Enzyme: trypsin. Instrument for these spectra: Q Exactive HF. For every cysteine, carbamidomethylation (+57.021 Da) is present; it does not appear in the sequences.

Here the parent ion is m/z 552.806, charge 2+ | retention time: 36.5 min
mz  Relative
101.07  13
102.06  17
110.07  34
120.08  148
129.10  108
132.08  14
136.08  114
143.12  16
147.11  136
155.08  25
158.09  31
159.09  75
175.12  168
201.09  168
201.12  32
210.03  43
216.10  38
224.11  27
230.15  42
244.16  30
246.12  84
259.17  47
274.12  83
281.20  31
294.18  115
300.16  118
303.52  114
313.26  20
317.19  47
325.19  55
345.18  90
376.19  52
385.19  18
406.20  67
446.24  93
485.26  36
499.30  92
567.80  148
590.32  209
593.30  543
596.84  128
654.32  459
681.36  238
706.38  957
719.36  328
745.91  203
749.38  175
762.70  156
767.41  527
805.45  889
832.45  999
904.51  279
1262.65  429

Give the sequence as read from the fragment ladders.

The 2+ precursor ion, m/z 552.806, has neutral mass 1103.597 Da.

y series, C-terminal end first, starting from the mass of water plus a proton (19.018):
y1 175.12: +156.10 = R
y3 317.19: +142.07 = maybe A + A
y4 446.24: +129.05 = E
y5 593.30: +147.06 = F
y6 706.38: +113.08 = L/I
y7 805.45: +99.07 = V
y8 904.51: +99.06 = V
Delta mass, final y ion to intact peptide (MH+): 200.09 = maybe A + E; order not shown

b ions: N-terminus first, starting mass one proton (1.007):
b2 201.09: +200.08 = maybe A + E; order not shown
b3 300.16: +99.07 = V

Together the steps give (200.08 Da)VVLFE(142.07 Da)R, with each open stretch written as its mass. L is written for L/I.

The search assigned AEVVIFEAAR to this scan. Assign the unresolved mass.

Gap 200.08 -> AE (200.080)
Gap 142.07 -> AA (142.074)
The whole peptide comes to 1103.598 Da, against 1103.597 measured.

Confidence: secure
Assignments:
- 175.12: y(1) +R
- 317.19: y(3) +AA
- 446.24: y(4) +E
- 593.30: y(5) +F
- 706.38: y(6) +I
- 805.45: y(7) +V
- 904.51: y(8) +V
- 201.09: b(2) +AE
- 300.16: b(3) +V
- 158.09: y(1)-NH3
- 345.18: y(6)-NH3^2
- 102.06: E immonium
- 120.08: F immonium